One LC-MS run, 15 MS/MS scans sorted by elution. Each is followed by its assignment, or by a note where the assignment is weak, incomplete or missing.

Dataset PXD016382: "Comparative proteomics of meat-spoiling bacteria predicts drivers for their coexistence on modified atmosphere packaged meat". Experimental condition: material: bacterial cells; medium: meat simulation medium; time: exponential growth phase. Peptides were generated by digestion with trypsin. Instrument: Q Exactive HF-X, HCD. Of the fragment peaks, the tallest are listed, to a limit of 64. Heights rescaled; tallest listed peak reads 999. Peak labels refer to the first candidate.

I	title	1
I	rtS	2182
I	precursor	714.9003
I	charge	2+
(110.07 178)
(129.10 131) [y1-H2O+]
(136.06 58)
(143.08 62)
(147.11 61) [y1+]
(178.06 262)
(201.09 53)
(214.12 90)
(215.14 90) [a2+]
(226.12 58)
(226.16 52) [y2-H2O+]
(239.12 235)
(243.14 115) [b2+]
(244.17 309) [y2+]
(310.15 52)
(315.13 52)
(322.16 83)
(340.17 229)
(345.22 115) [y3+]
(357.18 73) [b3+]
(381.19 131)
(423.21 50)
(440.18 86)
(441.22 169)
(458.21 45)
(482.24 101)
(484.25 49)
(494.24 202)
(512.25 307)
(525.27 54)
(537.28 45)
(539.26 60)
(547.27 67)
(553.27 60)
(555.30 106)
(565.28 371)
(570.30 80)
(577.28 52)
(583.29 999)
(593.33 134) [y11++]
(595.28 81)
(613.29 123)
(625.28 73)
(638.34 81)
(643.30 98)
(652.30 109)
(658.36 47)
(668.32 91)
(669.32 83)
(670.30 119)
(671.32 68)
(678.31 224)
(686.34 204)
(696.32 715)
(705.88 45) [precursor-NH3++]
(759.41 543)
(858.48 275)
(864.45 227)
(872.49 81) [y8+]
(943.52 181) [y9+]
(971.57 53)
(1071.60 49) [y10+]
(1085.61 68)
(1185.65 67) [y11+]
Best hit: IENKADELGITPK isolated at M+1
Assignment confidence: 90%
Explained intensity: 16%
Bond coverage: 7 of 12
Protein: Methionine--tRNA ligase (metG, A0AAW9JS14)
Measured neutral mass: 1427.786 Da (M+1 peak)

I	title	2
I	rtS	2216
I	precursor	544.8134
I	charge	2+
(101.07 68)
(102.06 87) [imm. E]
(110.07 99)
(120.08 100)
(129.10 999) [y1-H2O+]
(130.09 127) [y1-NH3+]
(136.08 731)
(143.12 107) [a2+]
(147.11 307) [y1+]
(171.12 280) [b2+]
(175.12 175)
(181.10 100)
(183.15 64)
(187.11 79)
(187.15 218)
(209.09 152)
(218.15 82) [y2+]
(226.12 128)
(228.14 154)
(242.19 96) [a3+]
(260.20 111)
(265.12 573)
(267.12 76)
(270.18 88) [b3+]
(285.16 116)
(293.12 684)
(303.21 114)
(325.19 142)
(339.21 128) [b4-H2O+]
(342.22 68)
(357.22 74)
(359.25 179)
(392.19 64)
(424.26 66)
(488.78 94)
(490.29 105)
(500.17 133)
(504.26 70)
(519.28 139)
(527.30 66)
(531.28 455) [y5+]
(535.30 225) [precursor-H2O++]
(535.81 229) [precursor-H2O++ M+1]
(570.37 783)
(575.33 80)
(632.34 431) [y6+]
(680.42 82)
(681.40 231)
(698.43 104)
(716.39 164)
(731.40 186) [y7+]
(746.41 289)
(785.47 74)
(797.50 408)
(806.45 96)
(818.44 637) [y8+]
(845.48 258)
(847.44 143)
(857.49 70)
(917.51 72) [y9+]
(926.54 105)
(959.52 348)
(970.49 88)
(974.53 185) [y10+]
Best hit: LGVSVTPSEAK isolated at M+1
Assignment confidence: 99%
Explained intensity: 36%
Bond coverage: 8 of 10
Protein: CdaR family protein (RAK27_02350, A0AAW9K137)
Measured neutral mass: 1087.612 Da (M+1 peak)

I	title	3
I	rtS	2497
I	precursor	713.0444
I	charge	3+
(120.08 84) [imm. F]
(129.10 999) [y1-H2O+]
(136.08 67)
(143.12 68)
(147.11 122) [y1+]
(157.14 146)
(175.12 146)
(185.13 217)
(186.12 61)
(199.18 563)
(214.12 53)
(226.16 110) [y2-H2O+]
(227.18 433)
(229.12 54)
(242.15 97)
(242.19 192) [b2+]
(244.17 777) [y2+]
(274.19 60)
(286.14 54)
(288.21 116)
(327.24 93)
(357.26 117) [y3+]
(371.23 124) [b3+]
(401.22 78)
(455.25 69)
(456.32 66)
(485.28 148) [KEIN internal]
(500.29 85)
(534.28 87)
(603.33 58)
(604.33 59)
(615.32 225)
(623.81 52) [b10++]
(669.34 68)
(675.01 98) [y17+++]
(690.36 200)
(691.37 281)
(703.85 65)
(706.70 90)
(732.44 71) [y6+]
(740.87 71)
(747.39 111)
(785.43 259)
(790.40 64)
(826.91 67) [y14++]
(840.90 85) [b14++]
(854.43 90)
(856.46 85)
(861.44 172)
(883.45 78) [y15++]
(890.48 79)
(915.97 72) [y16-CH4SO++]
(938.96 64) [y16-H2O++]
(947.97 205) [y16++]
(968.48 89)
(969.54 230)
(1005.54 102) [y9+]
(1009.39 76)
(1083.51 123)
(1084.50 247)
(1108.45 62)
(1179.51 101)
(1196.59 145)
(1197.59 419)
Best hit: LKEINKM[Oxidation]EEDGTFEVLPK isolated at M+1
Assignment confidence: 99%
Explained intensity: 37%
Bond coverage: 11 of 17
Protein: Small ribosomal subunit protein uS2 (rpsB, A0AAW9K438)
Measured neutral mass: 2136.111 Da (M+1 peak)

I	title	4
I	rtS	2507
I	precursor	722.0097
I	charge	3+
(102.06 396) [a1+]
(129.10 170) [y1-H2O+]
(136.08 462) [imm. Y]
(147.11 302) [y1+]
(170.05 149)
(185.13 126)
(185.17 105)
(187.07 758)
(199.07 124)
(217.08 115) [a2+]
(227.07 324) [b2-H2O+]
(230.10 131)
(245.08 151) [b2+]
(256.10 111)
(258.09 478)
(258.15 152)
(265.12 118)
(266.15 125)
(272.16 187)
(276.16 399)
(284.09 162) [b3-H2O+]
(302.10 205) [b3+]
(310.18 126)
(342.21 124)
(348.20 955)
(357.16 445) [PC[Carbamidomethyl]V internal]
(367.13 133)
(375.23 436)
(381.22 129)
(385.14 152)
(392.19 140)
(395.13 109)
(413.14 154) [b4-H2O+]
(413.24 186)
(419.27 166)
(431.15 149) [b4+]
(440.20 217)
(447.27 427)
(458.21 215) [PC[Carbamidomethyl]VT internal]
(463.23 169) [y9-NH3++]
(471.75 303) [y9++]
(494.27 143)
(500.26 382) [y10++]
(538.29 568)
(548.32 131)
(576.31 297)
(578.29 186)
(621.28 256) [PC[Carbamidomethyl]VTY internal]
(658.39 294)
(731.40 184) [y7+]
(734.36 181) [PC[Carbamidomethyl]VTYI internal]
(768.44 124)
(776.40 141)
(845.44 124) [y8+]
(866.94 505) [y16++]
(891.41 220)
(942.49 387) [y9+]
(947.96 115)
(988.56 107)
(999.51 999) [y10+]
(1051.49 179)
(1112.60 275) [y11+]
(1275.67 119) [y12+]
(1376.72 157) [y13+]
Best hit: EDGEPC[Carbamidomethyl]VTYIGPNGAGHYVK isolated at M+1
Assignment confidence: 99%
Explained intensity: 45%
Bond coverage: 11 of 19
Measured neutral mass: 2163.007 Da (M+1 peak)

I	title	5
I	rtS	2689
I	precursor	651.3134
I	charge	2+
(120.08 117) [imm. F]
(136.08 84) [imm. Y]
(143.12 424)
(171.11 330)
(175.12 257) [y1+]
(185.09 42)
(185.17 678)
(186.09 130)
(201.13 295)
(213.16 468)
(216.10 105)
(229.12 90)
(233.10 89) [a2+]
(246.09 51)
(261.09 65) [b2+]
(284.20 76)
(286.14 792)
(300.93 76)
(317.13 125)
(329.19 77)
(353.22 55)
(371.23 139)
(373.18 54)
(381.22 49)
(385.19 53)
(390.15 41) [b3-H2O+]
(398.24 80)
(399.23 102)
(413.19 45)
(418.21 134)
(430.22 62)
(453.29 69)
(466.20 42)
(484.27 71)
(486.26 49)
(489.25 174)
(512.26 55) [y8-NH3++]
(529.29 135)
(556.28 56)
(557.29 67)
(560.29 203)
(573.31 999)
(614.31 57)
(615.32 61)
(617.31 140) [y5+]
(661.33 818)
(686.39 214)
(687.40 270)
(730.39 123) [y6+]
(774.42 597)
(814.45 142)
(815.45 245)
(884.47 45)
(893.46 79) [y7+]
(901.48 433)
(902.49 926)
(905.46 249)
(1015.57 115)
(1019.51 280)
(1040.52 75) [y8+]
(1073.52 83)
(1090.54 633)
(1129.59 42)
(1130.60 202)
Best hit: EMFYINQEAR isolated at M+1
Assignment confidence: 85%
Explained intensity: 9%
Bond coverage: 5 of 9
Protein: GNAT family N-acetyltransferase (RAK27_10150, A0AAW9JU23)
Measured neutral mass: 1300.612 Da (M+1 peak)

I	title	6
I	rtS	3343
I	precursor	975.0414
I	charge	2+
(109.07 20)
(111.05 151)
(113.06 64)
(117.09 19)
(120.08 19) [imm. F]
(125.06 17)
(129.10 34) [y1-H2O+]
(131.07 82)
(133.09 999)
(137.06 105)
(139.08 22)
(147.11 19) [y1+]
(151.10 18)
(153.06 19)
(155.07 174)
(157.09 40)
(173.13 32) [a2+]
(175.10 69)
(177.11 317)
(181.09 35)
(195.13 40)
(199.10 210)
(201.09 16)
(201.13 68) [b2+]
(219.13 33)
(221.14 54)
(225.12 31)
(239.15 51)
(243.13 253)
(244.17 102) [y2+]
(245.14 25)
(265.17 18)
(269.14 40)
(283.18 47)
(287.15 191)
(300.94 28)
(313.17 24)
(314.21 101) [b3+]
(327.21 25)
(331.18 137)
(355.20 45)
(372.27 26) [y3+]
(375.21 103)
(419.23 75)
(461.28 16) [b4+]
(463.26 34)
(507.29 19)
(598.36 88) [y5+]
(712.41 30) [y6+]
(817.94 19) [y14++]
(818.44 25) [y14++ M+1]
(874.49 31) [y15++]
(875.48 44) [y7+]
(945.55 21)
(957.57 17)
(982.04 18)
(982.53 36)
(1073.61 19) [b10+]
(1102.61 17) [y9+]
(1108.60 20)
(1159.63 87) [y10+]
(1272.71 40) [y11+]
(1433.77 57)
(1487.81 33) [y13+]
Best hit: SLLFSQLGNIYNPEKPK isolated at M+1
Assignment confidence: 99%
Explained intensity: 18%
Bond coverage: 12 of 16
Protein: UDP-N-acetylmuramoyl-L-alanyl-D-glutamate--2,6-diaminopimelate ligase (murE, A0AAW9JXV3)
Measured neutral mass: 1948.068 Da (M+1 peak)

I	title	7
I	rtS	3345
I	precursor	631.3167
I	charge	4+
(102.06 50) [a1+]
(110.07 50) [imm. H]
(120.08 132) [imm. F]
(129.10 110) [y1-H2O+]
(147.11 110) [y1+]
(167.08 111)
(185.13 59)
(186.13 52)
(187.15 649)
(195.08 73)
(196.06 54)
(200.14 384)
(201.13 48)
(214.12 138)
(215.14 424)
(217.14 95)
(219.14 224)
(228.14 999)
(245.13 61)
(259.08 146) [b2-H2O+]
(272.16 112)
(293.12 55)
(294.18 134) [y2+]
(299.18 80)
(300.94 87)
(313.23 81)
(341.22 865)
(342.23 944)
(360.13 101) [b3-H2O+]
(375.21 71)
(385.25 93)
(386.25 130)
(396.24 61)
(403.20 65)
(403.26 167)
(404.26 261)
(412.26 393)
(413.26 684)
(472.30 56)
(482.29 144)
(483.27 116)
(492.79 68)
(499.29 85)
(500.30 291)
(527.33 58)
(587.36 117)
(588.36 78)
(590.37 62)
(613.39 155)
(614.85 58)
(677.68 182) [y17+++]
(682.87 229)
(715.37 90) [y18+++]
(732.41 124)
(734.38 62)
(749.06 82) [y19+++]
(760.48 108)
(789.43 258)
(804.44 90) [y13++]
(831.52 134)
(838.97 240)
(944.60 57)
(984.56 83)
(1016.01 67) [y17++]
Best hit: EM[Oxidation]TLNDGHTFVRPDQILDEFK isolated at M+1
Assignment confidence: 75%
Measured neutral mass: 2521.238 Da (M+1 peak)

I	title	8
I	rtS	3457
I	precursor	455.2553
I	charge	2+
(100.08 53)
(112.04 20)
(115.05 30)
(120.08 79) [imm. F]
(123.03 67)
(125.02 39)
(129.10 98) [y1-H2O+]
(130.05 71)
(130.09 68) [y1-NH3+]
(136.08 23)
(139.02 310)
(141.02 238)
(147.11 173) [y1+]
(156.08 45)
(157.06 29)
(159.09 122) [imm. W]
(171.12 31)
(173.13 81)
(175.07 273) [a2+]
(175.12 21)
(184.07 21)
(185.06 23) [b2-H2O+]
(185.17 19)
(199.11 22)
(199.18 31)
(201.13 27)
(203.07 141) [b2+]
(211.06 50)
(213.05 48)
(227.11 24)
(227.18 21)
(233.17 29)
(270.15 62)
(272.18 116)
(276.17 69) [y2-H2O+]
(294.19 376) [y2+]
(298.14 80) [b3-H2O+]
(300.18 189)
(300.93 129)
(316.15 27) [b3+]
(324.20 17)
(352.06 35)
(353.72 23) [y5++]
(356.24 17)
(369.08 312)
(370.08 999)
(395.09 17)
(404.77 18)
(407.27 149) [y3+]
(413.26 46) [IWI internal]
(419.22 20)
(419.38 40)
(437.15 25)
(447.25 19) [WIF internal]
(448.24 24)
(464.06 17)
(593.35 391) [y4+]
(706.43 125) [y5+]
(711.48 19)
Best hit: DSIWIFK isolated at M+1
Assignment confidence: 99%
Explained intensity: 40%
Bond coverage: 5 of 6
Protein: histidine kinase (RAK27_15075, A0AAW9JXG8)
Measured neutral mass: 908.496 Da (M+1 peak)

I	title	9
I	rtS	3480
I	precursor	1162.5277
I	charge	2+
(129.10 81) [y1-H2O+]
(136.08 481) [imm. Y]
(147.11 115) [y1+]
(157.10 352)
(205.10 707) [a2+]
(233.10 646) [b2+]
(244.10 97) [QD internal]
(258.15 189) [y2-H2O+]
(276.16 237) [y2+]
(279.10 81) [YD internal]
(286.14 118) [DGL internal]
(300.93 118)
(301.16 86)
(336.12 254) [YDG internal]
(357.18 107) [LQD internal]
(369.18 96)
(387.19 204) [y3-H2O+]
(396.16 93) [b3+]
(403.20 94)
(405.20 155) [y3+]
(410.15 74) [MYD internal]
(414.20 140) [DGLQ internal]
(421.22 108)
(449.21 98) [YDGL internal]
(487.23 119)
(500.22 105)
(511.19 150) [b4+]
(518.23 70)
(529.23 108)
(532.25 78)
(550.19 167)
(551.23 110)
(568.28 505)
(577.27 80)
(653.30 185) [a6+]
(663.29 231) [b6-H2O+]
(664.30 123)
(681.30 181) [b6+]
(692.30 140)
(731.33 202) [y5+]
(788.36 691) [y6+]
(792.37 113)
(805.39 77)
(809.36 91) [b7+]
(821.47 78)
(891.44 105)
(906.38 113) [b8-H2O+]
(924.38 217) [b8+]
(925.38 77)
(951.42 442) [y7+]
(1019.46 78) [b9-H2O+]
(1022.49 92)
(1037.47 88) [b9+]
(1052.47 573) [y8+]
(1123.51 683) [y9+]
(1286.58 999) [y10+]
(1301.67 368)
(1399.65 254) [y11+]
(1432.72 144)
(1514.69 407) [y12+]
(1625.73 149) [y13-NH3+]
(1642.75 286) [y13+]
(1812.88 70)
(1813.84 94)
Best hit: TMYDGLQDIYATYGYYEEK isolated at M+1
Assignment confidence: 99%
Explained intensity: 73%
Bond coverage: 15 of 18
Protein: Phosphoglucomutase (RAK27_08770, A0AAW9K4Y3)
Measured neutral mass: 2323.041 Da (M+1 peak)

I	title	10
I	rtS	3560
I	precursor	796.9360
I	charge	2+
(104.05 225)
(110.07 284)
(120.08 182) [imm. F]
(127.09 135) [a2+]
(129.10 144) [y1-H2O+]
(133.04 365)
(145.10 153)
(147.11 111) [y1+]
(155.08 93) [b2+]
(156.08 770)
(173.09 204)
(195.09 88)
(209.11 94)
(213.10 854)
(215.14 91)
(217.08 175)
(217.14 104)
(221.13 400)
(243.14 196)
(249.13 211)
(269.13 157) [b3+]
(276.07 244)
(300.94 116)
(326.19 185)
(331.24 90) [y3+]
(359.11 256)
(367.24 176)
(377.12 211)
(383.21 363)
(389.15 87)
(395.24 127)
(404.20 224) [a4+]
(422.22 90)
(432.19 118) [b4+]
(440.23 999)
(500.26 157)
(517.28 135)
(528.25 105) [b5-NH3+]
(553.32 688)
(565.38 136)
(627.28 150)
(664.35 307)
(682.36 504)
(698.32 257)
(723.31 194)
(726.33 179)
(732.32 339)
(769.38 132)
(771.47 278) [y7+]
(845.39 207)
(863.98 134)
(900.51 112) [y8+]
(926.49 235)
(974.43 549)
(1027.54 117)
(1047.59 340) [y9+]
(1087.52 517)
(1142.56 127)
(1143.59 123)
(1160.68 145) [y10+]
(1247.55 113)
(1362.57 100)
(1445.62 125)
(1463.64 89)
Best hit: GPNYLFEPETLLAK isolated at M+1
Assignment confidence: 90%
Explained intensity: 15%
Bond coverage: 8 of 13
Protein: DNA translocase FtsK (RAK27_15675, A0AAW9K661)
Measured neutral mass: 1591.857 Da (M+1 peak)

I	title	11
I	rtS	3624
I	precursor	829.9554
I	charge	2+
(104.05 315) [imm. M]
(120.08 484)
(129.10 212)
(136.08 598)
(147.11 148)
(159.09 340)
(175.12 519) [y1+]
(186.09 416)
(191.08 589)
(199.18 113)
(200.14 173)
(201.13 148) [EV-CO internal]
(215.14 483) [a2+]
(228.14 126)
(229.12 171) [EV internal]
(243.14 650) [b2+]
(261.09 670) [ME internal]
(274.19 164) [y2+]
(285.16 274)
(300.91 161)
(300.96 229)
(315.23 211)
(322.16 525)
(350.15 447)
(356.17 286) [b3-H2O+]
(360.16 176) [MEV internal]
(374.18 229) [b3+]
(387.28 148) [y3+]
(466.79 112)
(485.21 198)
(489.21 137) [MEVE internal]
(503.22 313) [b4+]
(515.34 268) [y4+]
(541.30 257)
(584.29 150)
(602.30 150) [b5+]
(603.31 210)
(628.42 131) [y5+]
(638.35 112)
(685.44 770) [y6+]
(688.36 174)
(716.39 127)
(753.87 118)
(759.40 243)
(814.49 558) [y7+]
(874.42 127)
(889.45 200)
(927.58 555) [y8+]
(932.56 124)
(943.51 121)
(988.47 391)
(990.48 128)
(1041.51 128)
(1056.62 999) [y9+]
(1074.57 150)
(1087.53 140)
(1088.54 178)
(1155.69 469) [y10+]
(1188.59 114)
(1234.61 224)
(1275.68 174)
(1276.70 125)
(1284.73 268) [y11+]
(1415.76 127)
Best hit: ELMEVELEGIQLVR isolated at M+1
Assignment confidence: 99%
Explained intensity: 48%
Bond coverage: 12 of 13
Protein: GNAT family N-acetyltransferase (RAK27_13185, A0AAW9K1J9)
Measured neutral mass: 1657.896 Da (M+1 peak)

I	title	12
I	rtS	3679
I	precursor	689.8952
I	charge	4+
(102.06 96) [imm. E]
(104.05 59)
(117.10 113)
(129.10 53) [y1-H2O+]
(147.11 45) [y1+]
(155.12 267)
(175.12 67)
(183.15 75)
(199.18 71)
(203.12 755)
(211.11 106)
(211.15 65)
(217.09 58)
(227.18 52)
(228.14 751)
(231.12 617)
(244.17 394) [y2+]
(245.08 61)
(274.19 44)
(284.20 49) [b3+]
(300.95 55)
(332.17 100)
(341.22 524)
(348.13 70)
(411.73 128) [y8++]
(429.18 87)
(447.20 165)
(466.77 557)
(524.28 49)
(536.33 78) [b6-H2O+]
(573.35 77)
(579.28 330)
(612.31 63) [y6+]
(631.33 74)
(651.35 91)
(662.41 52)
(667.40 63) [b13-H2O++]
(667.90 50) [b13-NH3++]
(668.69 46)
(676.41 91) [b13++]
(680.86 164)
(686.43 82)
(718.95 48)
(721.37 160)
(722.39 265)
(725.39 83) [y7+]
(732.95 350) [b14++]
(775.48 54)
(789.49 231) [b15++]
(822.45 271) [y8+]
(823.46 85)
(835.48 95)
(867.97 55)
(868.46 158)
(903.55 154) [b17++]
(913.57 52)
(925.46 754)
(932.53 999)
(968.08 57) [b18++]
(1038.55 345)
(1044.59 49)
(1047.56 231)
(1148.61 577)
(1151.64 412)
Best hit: LGIAQAIIHHPSLLILDEPLN[Ammonia-loss]GVDPK
Assignment confidence: 35%
Measured neutral mass: 2755.552 Da

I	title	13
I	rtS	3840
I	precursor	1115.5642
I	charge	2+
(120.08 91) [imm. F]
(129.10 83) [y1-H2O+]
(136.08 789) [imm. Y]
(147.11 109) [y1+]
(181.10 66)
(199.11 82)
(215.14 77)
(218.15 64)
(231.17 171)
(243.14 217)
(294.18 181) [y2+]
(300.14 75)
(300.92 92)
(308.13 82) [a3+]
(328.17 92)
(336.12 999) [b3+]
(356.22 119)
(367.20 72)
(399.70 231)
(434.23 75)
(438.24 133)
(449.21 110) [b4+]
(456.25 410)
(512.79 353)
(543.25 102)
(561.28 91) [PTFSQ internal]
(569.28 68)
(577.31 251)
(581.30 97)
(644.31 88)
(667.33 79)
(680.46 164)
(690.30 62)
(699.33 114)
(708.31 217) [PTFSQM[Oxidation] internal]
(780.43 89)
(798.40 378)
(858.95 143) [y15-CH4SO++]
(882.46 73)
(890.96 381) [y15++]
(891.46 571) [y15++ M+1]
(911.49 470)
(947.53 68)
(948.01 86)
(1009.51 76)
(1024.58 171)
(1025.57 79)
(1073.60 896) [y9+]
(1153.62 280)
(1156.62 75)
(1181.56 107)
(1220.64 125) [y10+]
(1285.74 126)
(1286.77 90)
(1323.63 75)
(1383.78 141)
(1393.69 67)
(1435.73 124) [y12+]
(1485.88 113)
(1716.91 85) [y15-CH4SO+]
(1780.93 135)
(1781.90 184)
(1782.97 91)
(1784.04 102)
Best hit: DGYIPTFSQM[Oxidation]PPTLEEIFK isolated at M+1
Assignment confidence: 90%
Explained intensity: 44%
Bond coverage: 7 of 18
Protein: ABC transporter ATP-binding protein (RAK27_06875, A0AAW9K7X0)
Measured neutral mass: 2229.114 Da (M+1 peak)

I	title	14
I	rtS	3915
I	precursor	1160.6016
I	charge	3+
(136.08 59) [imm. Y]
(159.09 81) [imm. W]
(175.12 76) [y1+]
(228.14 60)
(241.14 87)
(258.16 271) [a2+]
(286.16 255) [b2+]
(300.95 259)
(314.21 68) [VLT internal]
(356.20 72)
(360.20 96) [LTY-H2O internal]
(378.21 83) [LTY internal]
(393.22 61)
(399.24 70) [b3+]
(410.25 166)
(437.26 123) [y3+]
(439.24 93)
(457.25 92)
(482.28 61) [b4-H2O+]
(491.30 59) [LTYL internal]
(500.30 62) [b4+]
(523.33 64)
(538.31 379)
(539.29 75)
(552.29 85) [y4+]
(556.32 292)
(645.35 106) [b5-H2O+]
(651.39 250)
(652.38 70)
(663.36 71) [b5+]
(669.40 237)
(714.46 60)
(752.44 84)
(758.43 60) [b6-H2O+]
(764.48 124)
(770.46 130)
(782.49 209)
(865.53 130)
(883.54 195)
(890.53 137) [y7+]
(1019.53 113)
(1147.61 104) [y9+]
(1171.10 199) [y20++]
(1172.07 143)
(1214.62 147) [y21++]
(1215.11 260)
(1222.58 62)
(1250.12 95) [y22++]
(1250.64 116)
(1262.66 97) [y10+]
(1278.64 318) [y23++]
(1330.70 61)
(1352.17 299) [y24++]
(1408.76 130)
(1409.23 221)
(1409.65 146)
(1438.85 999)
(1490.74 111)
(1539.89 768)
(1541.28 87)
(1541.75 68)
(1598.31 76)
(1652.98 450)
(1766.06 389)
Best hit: WVLTYLFGASPTVASNFYQADQEPLKDYVR isolated at M+1
Assignment confidence: 90%
Explained intensity: 29%
Bond coverage: 15 of 29
Protein: Glutathione biosynthesis bifunctional protein GshAB (gshAB, A0AAW9KDN7)
Measured neutral mass: 3478.783 Da (M+1 peak)

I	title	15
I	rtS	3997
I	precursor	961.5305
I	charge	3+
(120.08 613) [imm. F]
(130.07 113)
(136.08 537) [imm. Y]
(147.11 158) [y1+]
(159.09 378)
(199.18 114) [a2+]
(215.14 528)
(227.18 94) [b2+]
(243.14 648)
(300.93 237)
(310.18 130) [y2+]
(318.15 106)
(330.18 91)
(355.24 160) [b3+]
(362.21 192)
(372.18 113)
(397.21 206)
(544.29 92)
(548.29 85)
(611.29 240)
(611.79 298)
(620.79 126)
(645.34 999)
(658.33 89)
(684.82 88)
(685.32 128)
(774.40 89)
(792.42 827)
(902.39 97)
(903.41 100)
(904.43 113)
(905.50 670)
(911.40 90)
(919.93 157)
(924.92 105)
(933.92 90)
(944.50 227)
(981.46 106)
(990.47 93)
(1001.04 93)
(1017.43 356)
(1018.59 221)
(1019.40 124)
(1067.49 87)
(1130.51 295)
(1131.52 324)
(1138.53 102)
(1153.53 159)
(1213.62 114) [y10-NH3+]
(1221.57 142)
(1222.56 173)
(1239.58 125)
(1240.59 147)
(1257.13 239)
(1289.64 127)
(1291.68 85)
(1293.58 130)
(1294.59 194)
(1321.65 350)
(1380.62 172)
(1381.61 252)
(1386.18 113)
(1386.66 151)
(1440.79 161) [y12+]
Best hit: ILQFIGNNEEAIVPLVHLVDIDEYK isolated at M+1
Assignment confidence: 45%
Measured neutral mass: 2881.570 Da (M+1 peak)